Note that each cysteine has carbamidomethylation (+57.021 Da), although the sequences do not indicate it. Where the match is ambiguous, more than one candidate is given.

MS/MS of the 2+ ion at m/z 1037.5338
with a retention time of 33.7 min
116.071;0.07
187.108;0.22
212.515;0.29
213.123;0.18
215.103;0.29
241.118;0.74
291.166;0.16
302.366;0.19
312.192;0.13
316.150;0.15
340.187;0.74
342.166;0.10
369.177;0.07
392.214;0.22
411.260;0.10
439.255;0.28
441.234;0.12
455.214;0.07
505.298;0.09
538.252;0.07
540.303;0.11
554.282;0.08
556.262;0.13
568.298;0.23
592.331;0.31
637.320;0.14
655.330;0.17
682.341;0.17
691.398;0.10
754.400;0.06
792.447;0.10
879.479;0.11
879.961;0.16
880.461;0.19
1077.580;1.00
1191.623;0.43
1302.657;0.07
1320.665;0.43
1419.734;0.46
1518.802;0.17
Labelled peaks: 291.166 is y3+ +GSK; 392.214 is y4+ +T; 505.298 is y5+ +L; 592.331 is y6+ +S; 691.398 is y7+ +V; 792.447 is y8+ +T; 879.479 is y9+ +S; 1077.580 is y11+ +PT; 1191.623 is y12+ +N; 1320.665 is y13+ +E; 1419.734 is y14+ +V; 1518.802 is y15+ +V; 879.961 is y17++ +PE(me); 215.103 is b2+ +DV; 316.150 is b3+ +T; 556.262 is b5+ +PE(me); 655.330 is b6+ +V; 754.400 is b7+ +V; 1302.657 is y13-H2O+; 538.252 is b5-H2O+; 637.320 is b6-H2O+; 187.108 is a2+; 213.123 is PE(me)-CO internal; 241.118 is PE(me) internal; 340.187 is PE(me)V internal; 342.166 is TPE(me) internal; 439.255 is PE(me)VV internal; 441.234 is VTPE(me) internal; 568.298 is PE(me)VVE internal; 682.341 is PE(me)VVEN internal; 880.461 is y17++ M+1
Matches:
1. DVTPE(me)VVENPTSTVSLTGSK (90%)
PTMs: methylation on E5
Chemical formula: C88H148N22O35
Matched intensity: 87%
Cleavages seen: 14 of 19
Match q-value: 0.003
Order taken from the database: D1-V2, P4-E5, P10-T11, G18-K20

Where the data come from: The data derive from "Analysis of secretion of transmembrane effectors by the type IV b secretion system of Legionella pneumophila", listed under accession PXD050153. Source organism: Legionella pneumophila. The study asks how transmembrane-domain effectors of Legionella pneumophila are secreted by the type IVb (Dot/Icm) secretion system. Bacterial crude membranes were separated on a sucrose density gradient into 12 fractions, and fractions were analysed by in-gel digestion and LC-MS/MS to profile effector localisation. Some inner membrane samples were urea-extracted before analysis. Enzyme: trypsin. Setup: Q Exactive, HCD.